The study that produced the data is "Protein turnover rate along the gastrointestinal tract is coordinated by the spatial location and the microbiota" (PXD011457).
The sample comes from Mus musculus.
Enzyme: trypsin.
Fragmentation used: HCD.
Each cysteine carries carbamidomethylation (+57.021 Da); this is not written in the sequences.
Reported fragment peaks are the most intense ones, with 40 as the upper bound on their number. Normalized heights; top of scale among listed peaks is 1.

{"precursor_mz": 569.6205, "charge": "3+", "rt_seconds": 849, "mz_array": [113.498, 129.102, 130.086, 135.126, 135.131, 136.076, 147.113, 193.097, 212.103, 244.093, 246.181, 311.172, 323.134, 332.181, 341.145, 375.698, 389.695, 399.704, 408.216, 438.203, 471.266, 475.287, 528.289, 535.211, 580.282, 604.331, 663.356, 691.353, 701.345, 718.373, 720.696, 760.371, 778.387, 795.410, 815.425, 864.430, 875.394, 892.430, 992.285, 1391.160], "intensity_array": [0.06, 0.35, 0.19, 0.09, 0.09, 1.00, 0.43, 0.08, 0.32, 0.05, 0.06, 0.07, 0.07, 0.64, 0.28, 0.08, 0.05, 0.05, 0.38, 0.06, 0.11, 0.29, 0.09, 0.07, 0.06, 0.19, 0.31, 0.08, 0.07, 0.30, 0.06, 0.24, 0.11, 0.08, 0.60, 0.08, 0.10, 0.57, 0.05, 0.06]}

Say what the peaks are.
136.08 Y immonium, 815.43 y8, 892.43 b8, 147.11 y1, 408.22 y8++, 129.10 y1-H2O, 212.10 int. NP, 663.36 a6, 718.37 y7, 475.29 y5, 341.15 int. PNE, 760.37 b7-H2O, 130.09 y1-NH3, 604.33 y6, 471.27 b4, 778.39 b7, 875.39 b8-NH3, 528.29 b5, 691.35 b6, 864.43 a8, 323.13 int. PNE-H2O, 701.35 y7-NH3, 438.20 b8-NH3++, 246.18 y2, 399.70 y8-NH3++, 244.09 int. NE, 389.70 b7++

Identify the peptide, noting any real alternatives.
* RKGEGYSNPNEGATVK, 0.99